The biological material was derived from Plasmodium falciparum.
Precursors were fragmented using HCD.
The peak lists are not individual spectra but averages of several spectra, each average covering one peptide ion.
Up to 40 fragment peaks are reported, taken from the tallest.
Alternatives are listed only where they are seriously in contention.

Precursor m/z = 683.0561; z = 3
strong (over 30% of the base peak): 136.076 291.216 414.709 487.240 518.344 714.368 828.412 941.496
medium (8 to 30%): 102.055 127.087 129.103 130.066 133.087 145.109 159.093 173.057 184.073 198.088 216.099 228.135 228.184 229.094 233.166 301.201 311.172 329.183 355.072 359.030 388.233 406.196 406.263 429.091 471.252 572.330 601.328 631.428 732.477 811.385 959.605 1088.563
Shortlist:
1) [iTRAQ4plex]-NNNINNIFINTLINK[iTRAQ4plex] [very high, 99%]
Molecular formula: C85[13C]6H151N25[15N]2O26; Theoretical neutral mass: 2046.1466 Da; Explained intensity: 62%; Backbone bonds with an ion: 9 of 14; Order not fixed by the main ion series: N1-N3, I4-N5, I9-N10, I13-N14
What each peak is: 828.41 [b6]; 291.22 [y1]; 518.34 [y3]; 487.24 [b3]; 941.50 [b7]; 714.37 [b5]; 631.43 [y4]; 216.10 [internal NT]; 145.11 [intact tag]; 388.23 [y2-NH3]; 228.14 [internal NI]; 229.09 [internal NN]; 1088.56 [b8]; 811.39 [b6-NH3]; 732.48 [y5]; 311.17 [internal INT-H2O]; 198.09 [internal NT-H2O]; 329.18 [internal INT]; 959.61 [y7]